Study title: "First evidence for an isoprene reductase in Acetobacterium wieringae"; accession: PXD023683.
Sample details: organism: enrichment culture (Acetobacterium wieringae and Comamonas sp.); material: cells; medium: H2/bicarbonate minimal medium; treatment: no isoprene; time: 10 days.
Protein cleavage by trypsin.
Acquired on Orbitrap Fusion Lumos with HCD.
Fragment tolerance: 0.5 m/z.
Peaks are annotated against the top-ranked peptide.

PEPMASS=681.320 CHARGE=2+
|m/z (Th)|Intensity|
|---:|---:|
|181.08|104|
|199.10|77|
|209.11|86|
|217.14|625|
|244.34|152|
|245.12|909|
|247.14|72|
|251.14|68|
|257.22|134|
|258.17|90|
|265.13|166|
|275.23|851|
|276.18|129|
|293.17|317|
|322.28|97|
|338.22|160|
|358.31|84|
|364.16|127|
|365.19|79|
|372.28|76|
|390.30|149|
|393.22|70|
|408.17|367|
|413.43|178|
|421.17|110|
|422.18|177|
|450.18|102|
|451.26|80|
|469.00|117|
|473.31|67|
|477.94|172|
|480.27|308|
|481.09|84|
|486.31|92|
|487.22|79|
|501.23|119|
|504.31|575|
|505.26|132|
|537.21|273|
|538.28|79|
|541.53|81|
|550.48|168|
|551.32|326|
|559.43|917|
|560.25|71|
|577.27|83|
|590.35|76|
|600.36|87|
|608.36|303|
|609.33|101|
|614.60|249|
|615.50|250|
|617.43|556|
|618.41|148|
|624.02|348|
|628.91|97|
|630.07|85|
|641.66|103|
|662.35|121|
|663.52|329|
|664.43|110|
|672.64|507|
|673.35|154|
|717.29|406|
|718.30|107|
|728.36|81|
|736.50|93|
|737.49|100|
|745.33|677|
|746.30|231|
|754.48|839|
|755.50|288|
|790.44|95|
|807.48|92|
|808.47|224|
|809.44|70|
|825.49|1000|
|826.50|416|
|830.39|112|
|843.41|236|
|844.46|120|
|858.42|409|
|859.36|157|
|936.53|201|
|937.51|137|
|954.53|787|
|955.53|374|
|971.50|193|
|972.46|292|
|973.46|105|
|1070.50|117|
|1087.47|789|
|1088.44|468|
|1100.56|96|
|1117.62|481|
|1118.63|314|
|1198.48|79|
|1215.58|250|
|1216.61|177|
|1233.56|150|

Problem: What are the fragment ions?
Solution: y2 +KK at 275.23, y3 +D at 390.30, y4 +N at 504.31, y5 +I at 617.43, y6 +H at 754.48, y7 +A at 825.49, y7(2+) at 413.43, y8 +E at 954.53, y9 +Y at 1117.62, y9(2+) at 559.43, y10(2+) +E at 624.02, b2 +DE at 245.12, b3 +Y at 408.17, b4 +E at 537.21, b6 +AH at 745.33, b7 +I at 858.42, b8 +N at 972.46, b9 +D at 1087.47, b10 +K at 1215.58, y2-18 at 257.22, y3-18 at 372.28, y4-18 at 486.31, y5-17 at 600.36, y6-18 at 736.50, y7-18 at 807.48, y7-17 at 808.47, y8-18 at 936.53, y9-17 at 1100.56, b5-18 at 590.35, b9-17 at 1070.50, b10-17 at 1198.48, a2 at 217.14, a7 at 830.39, b5 or b10(2+) at 608.36, precursor-18(2+) at 672.64, y4 iso1 at 505.26, b4 iso1 at 538.28, y5 iso1 at 618.41, b6 iso1 at 746.30, y6 iso1 at 755.50, y7-17 iso1 at 809.44, y7 iso1 at 826.50, b7 iso1 at 859.36, y8 iso1 at 955.53, b8 iso1 at 973.46, b9 iso1 at 1088.44, y9 iso1 at 1118.63, b10 iso1 at 1216.61

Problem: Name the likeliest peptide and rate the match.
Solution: DEYEAHINDKK - 0.99

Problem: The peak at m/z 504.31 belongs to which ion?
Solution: For m/z 504.31, the assignment is y4: the last 4 residues (NDKK), charge 1+.

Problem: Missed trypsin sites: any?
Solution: The missed-cleavage count is 1, with no cut after K10.

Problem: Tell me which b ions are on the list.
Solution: b2, b3, b4, b6, b7, b8, b9 and b10.